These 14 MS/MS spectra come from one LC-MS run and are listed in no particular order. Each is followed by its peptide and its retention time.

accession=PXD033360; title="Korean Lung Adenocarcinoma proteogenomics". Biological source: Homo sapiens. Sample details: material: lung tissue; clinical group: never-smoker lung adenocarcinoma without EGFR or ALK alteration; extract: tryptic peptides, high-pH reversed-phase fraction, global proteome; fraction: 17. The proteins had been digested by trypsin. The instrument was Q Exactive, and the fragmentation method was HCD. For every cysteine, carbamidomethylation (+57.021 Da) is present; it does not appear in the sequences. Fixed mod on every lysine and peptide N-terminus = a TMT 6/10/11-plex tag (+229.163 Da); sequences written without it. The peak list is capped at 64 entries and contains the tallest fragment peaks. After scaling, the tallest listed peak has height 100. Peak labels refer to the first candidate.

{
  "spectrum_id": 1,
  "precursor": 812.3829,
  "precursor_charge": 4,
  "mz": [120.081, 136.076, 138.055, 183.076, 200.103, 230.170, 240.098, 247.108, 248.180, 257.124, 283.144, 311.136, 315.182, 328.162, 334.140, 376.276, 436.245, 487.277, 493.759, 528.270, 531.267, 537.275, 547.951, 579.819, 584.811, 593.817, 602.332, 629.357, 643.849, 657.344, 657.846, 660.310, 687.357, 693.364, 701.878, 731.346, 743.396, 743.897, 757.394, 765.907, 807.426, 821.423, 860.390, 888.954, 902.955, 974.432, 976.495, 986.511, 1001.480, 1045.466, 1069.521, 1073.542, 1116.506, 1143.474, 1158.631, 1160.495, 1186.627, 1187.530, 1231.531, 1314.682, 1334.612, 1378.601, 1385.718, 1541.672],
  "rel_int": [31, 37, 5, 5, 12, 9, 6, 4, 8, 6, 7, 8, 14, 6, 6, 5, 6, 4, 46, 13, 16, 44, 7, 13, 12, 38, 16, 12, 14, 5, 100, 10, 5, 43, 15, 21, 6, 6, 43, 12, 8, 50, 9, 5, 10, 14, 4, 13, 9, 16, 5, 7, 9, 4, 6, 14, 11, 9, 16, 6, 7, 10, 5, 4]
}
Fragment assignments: 120.081 immonium F | 136.076 immonium Y | 200.103 internal QA | 230.170 intact tag | 257.124 internal QQ | 283.144 internal YF-28 | 311.136 internal YF | 315.182 b3(2+) | 328.162 internal QAQ | 334.140 internal FAD | 436.245 b5(2+) | 493.759 b6(2+) | 528.270 b7-18(2+) | 531.267 y4-64 | 537.275 b7(2+) | 584.811 b8-18(2+) | 593.817 b8(2+) | 629.357 b3 | 657.846 b9(2+) | 660.310 y5-64 | 693.364 b10(2+) | 731.346 y6-64 | 757.394 b11(2+) | 821.423 b12(2+) | 860.390 y7-64 | 902.955 b13(2+) | 974.432 y8-64 | 976.495 b14(2+) | 986.511 b6 | 1045.466 y9-64 | 1069.521 b16(2+) | 1073.542 b7 | 1158.631 a8 | 1160.495 y10-64 | 1186.627 b8 | 1231.531 y11-64 | 1314.682 b9 | 1378.601 y12-64 | 1385.718 b10 | 1541.672 y13-64
Call: RQDLEDSLQAQQYFADANEAESWM(ox)R [99%]
Elution time: 148.7 minutes

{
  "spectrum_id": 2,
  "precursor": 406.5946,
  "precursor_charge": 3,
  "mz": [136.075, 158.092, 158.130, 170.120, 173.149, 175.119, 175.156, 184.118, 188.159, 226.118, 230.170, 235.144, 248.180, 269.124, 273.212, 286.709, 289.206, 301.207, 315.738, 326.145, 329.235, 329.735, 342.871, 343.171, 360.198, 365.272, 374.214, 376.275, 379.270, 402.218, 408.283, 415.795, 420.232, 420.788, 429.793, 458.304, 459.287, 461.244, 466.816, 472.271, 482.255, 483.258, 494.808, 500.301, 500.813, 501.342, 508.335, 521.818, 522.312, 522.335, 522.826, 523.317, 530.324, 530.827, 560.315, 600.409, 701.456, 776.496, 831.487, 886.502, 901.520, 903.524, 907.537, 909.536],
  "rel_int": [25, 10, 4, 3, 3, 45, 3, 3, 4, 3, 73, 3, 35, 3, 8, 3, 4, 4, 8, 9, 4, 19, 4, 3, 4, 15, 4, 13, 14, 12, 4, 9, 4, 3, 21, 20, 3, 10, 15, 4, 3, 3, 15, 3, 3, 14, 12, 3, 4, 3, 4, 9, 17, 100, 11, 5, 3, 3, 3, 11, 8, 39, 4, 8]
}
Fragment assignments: 158.092 y1-17 | 175.119 y1 | 230.170 intact tag | 273.212 a1 | 301.207 b1 | 329.735 b2(2+) | 343.171 y3-17 | 360.198 y3 | 379.270 b3(2+) | 420.788 b4-18(2+) | 429.793 b4(2+) | 458.304 b5(2+) | 459.287 y6(2+) | 461.244 y4 | 522.335 b6(2+) | 560.315 y5
Call: AKVTGQR [99%]
Elution time: 72.6 minutes

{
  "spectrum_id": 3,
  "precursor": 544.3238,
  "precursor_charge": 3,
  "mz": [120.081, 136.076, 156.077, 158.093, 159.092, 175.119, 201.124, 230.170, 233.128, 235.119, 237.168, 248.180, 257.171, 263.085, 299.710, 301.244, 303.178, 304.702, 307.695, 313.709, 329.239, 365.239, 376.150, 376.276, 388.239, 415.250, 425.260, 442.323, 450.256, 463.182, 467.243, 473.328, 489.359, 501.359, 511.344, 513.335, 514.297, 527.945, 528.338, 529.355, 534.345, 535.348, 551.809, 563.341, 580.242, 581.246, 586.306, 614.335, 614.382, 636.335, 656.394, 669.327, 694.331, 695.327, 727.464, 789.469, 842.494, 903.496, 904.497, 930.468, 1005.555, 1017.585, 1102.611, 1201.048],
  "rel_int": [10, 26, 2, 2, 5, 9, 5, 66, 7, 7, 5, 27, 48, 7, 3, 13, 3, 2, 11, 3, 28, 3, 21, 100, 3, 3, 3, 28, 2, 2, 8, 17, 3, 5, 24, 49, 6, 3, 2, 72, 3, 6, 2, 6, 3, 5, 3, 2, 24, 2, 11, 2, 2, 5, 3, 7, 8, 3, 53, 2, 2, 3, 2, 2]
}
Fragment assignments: 136.076 immonium Y | 201.124 internal LS | 230.170 intact tag | 257.171 y2(2+) | 301.244 a1 | 307.695 y3(2+) | 329.239 b1 | 376.150 internal PYD | 376.276 y1 | 442.323 b2 | 463.182 internal SPYD | 501.359 a3 | 511.344 b3-18 | 513.335 y2 | 529.355 b3 | 551.809 y7(2+) | 614.382 y3 | 727.464 y4 | 789.469 b5 | 842.494 y5 | 904.497 b6 | 1005.555 y6 | 1017.585 b7 | 1102.611 y7
Call: VLSPYDLTHK [99%]
Elution time: 142.3 minutes

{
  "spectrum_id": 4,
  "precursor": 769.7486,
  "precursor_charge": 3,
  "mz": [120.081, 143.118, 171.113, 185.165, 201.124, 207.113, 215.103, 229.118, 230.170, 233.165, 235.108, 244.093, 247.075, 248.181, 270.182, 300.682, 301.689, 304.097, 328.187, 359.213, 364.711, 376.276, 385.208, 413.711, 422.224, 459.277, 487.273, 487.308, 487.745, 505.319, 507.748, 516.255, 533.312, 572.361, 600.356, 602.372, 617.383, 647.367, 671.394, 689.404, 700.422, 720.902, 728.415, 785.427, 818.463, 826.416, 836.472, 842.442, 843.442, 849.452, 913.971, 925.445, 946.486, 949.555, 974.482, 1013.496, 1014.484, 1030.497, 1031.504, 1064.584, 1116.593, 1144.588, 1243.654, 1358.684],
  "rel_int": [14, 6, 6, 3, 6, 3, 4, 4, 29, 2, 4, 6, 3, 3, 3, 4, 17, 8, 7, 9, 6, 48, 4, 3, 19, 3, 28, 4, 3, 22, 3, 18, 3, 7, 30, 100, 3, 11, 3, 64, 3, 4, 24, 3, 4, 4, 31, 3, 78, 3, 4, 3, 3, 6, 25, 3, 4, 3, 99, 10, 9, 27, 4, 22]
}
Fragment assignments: 120.081 immonium F | 143.118 internal GL-28 | 171.113 internal GL | 201.124 internal DL-28 | 207.113 internal FS-28 | 215.103 internal VD | 229.118 internal DL | 230.170 intact tag | 235.108 internal FS | 244.093 internal QD | 247.075 internal DM | 270.182 internal GLV | 301.689 y3(2+) | 304.097 internal DMG | 328.187 internal LVD | 359.213 b1 | 376.276 y1 | 385.208 internal GLVD | 459.277 a2 | 487.273 b2 | 487.308 y2-18 | 505.319 y2 | 572.361 a3 | 600.356 b3 | 602.372 y3 | 671.394 y4-18 | 689.404 y4 | 700.422 a4 | 728.415 b4 | 818.463 y5-18 | 826.416 b5-17 | 836.472 y5 | 843.442 b5 | 946.486 a6 | 949.555 y6 | 974.482 b6 | 1013.496 b7-18 | 1014.484 b7-17 | 1031.504 b7 | 1064.584 y7 | 1116.593 a8 | 1144.588 b8 | 1243.654 b9 | 1358.684 b10
Call: EQLQDMGLVDLFSPEK [99%]
Elution time: 175.7 minutes

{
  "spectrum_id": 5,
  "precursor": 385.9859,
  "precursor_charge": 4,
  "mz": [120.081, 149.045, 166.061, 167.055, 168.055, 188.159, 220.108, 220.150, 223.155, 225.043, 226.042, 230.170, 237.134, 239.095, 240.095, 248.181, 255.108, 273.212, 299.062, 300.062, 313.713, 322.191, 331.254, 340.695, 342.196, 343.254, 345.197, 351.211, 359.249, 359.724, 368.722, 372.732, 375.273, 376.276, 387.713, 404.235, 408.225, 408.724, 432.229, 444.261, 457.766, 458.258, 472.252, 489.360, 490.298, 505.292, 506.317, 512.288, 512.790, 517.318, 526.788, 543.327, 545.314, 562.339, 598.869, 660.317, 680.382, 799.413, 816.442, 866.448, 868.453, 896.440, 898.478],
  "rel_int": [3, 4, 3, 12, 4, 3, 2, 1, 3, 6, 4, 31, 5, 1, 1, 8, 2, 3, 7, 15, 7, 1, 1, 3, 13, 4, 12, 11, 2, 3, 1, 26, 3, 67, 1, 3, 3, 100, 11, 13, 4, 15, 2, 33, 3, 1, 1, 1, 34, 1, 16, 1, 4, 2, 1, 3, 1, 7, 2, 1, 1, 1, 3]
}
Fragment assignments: 230.170 intact tag | 237.134 internal VH | 313.713 y3(2+) | 345.197 b1 | 351.211 b4(2+) | 359.249 y1-17 | 376.276 y1 | 404.235 a2 | 408.724 b5(2+) | 432.229 b2 | 458.258 b6(2+) | 472.252 internal SIRD | 489.360 y2 | 490.298 y6-17(2+) | 517.318 a3 | 526.788 b7(2+) | 545.314 b3 | 598.869 y8(2+) | 799.413 b5-17 | 816.442 b5 | 898.478 b6-17
Call: DSIRDVHIK [99%]
Elution time: 105.2 minutes

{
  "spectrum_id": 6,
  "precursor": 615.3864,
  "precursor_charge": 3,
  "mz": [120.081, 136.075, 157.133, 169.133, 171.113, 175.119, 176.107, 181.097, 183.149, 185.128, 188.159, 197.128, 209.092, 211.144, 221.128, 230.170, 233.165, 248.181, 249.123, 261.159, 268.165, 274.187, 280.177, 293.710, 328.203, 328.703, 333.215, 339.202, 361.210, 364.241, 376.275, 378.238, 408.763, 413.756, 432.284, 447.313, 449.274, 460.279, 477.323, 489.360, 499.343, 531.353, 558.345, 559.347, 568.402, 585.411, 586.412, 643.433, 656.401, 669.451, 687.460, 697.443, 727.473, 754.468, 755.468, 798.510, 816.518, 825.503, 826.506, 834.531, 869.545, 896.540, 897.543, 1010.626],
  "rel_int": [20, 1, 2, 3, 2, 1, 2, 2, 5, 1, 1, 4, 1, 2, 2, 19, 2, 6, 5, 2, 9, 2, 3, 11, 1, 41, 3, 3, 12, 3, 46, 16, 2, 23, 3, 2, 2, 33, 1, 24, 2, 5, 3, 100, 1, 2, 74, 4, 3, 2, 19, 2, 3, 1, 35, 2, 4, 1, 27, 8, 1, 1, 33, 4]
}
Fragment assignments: 120.081 immonium F | 157.133 internal AL-28 | 169.133 internal VP-28 | 171.113 internal VA | 183.149 internal PL-28 | 185.128 internal AL | 197.128 internal VP | 211.144 internal PL | 221.128 internal FT-28 | 230.170 intact tag | 233.165 internal LF-28 | 249.123 internal FT | 261.159 internal LF | 268.165 internal PVA | 293.710 y3(2+) | 333.215 a1 | 339.202 internal PVAA | 361.210 b1 | 376.275 y1 | 408.763 y5-18(2+) | 432.284 a2 | 460.279 b2 | 489.360 y2 | 531.353 a3 | 559.347 b3 | 568.402 y3-18 | 586.412 y3 | 656.401 b4 | 669.451 y4-18 | 687.460 y4 | 727.473 a5 | 755.468 b5 | 798.510 a6 | 816.518 y5-18 | 826.506 b6 | 834.531 y5 | 869.545 a7 | 897.543 b7 | 1010.626 b8
Call: MVVPVAALFTPLK [99%]
Elution time: 180.0 minutes

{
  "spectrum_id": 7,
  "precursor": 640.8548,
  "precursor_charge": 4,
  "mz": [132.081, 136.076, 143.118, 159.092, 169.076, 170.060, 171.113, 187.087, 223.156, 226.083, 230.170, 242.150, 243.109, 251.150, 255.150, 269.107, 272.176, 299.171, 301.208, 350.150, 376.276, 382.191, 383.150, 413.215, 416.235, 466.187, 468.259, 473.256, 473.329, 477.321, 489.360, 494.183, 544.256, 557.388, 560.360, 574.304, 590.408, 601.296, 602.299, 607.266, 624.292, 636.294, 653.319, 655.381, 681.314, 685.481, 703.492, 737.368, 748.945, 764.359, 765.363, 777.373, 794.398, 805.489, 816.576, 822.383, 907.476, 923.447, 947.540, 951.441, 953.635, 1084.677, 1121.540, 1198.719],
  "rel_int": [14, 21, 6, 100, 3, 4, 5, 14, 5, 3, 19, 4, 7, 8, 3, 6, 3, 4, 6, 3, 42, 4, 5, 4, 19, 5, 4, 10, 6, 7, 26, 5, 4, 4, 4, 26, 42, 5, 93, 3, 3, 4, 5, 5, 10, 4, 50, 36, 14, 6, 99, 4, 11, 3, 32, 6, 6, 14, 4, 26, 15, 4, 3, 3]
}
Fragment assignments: 136.076 immonium Y | 143.118 internal LG-28 | 159.092 immonium W | 171.113 internal LG | 223.156 internal HL-28 | 230.170 intact tag | 242.150 internal LQ | 243.109 internal QN | 251.150 internal HL | 269.107 internal MH | 299.171 internal GLQ | 301.208 b1 | 350.150 internal YW | 376.276 y1 | 382.191 internal MHL | 383.150 internal NMH | 413.215 internal GLQN | 416.235 b2 | 473.256 b3 | 477.321 y6(2+) | 489.360 y2 | 574.304 a4 | 590.408 y3 | 602.299 b4 | 655.381 y9-17(2+) | 685.481 y4-18 | 703.492 y4 | 737.368 a5 | 748.945 y11(2+) | 765.363 b5 | 805.489 y12(2+) | 816.576 y5 | 923.447 a6 | 951.441 b6 | 953.635 y6 | 1084.677 y7 | 1121.540 b8 | 1198.719 y8
Call: ADGEYWLGLQNMHLLTLK [99%]
Elution time: 172.4 minutes

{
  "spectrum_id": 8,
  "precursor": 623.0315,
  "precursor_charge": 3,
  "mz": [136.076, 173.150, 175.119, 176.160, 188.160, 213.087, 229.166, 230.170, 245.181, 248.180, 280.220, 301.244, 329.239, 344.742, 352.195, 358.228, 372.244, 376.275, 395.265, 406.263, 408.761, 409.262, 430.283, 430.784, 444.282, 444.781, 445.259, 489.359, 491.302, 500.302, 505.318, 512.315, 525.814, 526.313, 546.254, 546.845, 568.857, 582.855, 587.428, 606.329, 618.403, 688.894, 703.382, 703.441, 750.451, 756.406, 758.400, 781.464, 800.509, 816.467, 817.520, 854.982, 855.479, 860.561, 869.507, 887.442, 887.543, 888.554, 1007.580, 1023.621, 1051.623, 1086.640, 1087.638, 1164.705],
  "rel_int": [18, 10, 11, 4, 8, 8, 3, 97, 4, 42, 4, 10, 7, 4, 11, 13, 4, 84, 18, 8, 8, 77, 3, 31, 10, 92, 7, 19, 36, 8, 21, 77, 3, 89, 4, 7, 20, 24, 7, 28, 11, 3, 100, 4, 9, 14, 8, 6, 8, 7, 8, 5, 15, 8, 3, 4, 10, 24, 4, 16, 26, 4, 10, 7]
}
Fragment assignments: 136.076 immonium Y | 213.087 internal PD | 230.170 intact tag | 344.742 b2(2+) | 352.195 y4(2+) | 376.275 y1 | 409.262 b3(2+) | 444.781 b4(2+) | 491.302 y2 | 526.313 b5(2+) | 582.855 b6(2+) | 587.428 b1 | 606.329 y3 | 688.894 b8(2+) | 703.382 y4 | 816.467 y5 | 817.520 b3 | 860.561 a4 | 888.554 b4 | 1023.621 a5 | 1051.623 b5 | 1164.705 b6
Call: KTEAYLPDDK [99%]
Elution time: 117.1 minutes

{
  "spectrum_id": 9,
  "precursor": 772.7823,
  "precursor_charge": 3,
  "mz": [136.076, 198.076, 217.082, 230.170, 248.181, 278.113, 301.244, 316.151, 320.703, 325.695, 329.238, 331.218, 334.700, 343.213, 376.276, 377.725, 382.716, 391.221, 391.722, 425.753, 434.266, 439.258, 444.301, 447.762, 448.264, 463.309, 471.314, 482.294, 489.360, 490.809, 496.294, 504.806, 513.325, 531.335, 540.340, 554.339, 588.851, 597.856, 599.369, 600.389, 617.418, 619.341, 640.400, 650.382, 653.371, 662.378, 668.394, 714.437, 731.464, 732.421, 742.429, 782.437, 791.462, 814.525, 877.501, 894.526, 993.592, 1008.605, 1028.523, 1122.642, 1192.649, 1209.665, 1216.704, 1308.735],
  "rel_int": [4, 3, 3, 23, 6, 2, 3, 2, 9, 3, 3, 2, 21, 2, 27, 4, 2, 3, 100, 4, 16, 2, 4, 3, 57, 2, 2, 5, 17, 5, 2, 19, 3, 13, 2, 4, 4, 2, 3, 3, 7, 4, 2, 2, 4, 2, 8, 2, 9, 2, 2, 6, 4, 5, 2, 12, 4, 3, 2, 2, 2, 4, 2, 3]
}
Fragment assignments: 136.076 immonium Y | 217.082 internal SE | 230.170 intact tag | 278.113 internal YN | 316.151 internal VSE | 325.695 b4-18(2+) | 331.218 b1 | 334.700 b4(2+) | 376.276 y1 | 382.716 b5-18(2+) | 391.722 b5(2+) | 439.258 b6-18(2+) | 444.301 b2 | 447.762 y5(2+) | 448.264 b6(2+) | 489.360 y2 | 496.294 b7-17(2+) | 504.806 b7(2+) | 513.325 b3-18 | 531.335 b3 | 554.339 b8(2+) | 588.851 b9-18(2+) | 597.856 b9(2+) | 600.389 y3-17 | 617.418 y3 | 640.400 a4 | 650.382 b4-18 | 653.371 b10-18(2+) | 662.378 b10(2+) | 668.394 b4 | 714.437 y4-17 | 731.464 y4 | 782.437 b5 | 894.526 y5 | 993.592 y6 | 1008.605 b7 | 1122.642 y7 | 1192.649 y8-17 | 1209.665 y8 | 1308.735 y9
Call: TLSHNLLVSEVYNQLK [99%]
Elution time: 159.2 minutes

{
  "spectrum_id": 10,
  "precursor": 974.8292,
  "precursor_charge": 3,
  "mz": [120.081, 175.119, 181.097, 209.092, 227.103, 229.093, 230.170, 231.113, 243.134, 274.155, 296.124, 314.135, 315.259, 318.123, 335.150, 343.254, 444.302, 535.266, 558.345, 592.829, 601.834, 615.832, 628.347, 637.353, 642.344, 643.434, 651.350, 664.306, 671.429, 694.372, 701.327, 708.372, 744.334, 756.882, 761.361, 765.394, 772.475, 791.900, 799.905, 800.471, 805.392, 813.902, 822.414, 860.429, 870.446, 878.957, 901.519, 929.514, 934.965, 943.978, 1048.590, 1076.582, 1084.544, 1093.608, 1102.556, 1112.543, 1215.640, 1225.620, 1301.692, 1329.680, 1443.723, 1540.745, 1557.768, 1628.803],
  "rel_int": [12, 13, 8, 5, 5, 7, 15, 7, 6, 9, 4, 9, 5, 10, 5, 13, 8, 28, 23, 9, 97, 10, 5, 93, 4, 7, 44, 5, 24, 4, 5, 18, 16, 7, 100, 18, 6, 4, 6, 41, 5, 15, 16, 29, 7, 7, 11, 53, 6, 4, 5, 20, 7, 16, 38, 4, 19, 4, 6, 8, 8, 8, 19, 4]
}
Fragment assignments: 120.081 immonium F | 175.119 y1 | 209.092 internal PE-18 | 227.103 internal PE | 229.093 internal NN | 230.170 intact tag | 243.134 internal LE | 296.124 internal PES-18 | 314.135 internal PES | 315.259 a1 | 318.123 y2-17 | 335.150 y2 | 343.254 b1 | 444.302 b2 | 535.266 y4 | 558.345 b3 | 643.434 a4 | 664.306 y5 | 671.429 b4 | 744.334 y6-17 | 761.361 y6 | 772.475 a5 | 800.471 b5 | 860.429 y7 | 901.519 a6 | 929.514 b6 | 1048.590 a7 | 1076.582 b7 | 1084.544 y9-18 | 1102.556 y9 | 1215.640 y10 | 1301.692 b10-64 | 1329.680 y11 | 1443.723 y12 | 1540.745 y13-17 | 1557.768 y13 | 1628.803 y14
Call: LTNLEEFM(ox)AANNNLELVPESLCR [90%]
Elution time: 162.6 minutes

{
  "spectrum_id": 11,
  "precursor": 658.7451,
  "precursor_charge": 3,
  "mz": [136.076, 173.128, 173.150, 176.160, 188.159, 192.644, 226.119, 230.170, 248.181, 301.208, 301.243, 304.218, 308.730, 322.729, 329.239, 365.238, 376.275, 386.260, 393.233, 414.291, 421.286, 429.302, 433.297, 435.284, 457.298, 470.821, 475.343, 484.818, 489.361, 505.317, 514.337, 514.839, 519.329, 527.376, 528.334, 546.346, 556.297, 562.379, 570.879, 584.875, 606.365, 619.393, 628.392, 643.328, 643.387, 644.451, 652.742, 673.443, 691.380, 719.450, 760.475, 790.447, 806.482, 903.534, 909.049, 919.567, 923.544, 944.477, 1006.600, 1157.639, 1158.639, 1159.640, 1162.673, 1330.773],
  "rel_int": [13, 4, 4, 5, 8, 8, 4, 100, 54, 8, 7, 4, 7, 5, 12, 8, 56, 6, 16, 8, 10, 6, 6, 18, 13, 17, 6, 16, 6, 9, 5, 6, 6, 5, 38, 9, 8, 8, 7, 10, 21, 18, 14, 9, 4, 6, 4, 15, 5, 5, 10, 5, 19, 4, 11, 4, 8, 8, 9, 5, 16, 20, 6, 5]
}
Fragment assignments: 230.170 intact tag | 322.729 b2(2+) | 376.275 y1 | 435.284 b4(2+) | 484.818 b5(2+) | 505.317 y2 | 519.329 b6-18(2+) | 528.334 b6(2+) | 584.875 b7(2+) | 606.365 y3 | 619.393 b8-18(2+) | 628.392 b8(2+) | 644.451 b2 | 652.742 precursor-18(3+) | 719.450 y4 | 806.482 y5 | 919.567 y6 | 1006.600 y7 | 1330.773 y10
Call: GKPQVSISITEK [99%]
Elution time: 129.2 minutes

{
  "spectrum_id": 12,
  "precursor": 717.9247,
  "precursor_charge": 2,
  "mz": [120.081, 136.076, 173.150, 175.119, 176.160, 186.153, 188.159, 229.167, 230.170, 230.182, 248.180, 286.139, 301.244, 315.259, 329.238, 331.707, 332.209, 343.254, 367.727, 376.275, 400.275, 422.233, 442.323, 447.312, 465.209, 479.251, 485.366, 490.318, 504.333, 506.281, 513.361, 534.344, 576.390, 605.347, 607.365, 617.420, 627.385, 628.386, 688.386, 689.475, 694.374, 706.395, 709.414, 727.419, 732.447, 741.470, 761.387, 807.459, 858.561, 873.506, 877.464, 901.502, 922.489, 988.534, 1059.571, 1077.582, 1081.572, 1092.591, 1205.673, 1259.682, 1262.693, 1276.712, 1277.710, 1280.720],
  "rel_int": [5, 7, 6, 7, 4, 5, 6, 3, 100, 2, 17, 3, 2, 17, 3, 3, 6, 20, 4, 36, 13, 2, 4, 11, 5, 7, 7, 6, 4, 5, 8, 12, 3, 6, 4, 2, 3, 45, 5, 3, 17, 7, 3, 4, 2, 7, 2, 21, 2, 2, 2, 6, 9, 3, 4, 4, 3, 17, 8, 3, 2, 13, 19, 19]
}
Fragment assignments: 230.170 intact tag | 286.139 internal GLD | 315.259 a1 | 343.254 b1 | 376.275 y1 | 400.275 b2 | 447.312 y2 | 485.366 a3 | 513.361 b3 | 534.344 y3 | 628.386 b4 | 694.374 y4 | 709.414 precursor-17(2+) | 741.470 b5 | 807.459 y5 | 873.506 a6 | 901.502 b6 | 922.489 y6 | 988.534 b7 | 1059.571 b8 | 1092.591 y8
Call: LGLDICSAK [99%]
Elution time: 148.4 minutes

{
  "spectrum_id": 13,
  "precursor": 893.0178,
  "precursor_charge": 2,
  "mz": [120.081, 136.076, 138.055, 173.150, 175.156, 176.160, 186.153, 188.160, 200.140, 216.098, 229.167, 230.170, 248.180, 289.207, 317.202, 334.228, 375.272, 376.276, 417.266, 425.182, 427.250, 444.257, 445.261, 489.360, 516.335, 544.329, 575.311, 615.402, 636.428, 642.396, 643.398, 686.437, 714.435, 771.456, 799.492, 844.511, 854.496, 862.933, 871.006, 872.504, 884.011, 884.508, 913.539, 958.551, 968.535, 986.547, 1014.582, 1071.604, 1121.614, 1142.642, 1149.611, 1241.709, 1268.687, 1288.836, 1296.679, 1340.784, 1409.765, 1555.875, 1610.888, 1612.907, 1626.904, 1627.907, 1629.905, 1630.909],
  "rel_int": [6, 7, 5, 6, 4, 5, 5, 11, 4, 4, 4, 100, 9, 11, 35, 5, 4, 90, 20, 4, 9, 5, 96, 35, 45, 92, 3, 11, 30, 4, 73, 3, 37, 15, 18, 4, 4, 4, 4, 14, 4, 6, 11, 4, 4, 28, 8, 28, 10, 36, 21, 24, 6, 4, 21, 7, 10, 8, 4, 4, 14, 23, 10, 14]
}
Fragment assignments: 120.081 immonium F | 136.076 immonium Y | 216.098 internal TN | 230.170 intact tag | 289.207 a1 | 317.202 b1 | 376.276 y1 | 417.266 a2 | 425.182 internal NYF | 427.250 b2-18 | 445.261 b2 | 489.360 y2 | 516.335 a3 | 544.329 b3 | 615.402 a4 | 636.428 y3 | 643.398 b4 | 686.437 a5 | 714.435 b5 | 771.456 b6 | 799.492 y4 | 844.511 a7 | 854.496 b7-18 | 872.504 b7 | 884.011 precursor-18(2+) | 884.508 precursor-17(2+) | 913.539 y5 | 958.551 a8 | 968.535 b8-18 | 986.547 b8 | 1014.582 y6 | 1071.604 y7 | 1121.614 a9 | 1142.642 y8 | 1149.611 b9 | 1241.709 y9 | 1268.687 a10 | 1296.679 b10 | 1340.784 y10 | 1409.765 b11
Call: SQVVAGTNYFIK [99%]
Elution time: 149.1 minutes

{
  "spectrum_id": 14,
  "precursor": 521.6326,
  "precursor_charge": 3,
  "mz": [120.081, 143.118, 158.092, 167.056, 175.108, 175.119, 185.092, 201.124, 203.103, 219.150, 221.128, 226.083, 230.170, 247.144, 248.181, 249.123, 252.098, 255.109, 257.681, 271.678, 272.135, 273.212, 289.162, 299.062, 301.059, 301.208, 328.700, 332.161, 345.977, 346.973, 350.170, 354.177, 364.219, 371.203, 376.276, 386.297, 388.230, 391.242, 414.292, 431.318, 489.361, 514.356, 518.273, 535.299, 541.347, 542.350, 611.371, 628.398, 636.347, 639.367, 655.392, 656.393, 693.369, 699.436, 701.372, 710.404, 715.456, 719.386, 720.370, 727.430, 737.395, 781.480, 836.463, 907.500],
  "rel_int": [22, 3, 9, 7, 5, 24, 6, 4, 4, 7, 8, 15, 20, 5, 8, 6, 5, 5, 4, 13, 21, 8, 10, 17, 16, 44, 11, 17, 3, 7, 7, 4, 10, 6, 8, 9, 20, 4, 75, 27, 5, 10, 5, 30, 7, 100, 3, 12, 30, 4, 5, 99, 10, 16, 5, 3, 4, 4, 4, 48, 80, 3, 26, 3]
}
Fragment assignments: 120.081 immonium F | 158.092 y1-17 | 175.108 internal TT-28 | 175.119 y1 | 185.092 internal TT-18 | 201.124 internal VT | 203.103 internal TT | 219.150 internal FV-28 | 221.128 internal TF-28 | 230.170 intact tag | 247.144 internal FV | 249.123 internal TF | 272.135 y2-17 | 273.212 a1 | 289.162 y2 | 301.208 b1 | 332.161 internal TTF-18 | 350.170 internal TTF | 371.203 y3-17 | 386.297 a2 | 388.230 y3 | 414.292 b2 | 514.356 a3 | 518.273 y4-17 | 535.299 y4 | 542.350 b3 | 628.398 a4 | 636.347 y5 | 639.367 b4-17 | 656.393 b4 | 699.436 a5 | 710.404 b5-17 | 719.386 y6-18 | 720.370 y6-17 | 727.430 b5 | 737.395 y6 | 836.463 y7 | 907.500 y8
Call: ALQNAVTTFVNR [99%]
Elution time: 152.2 minutes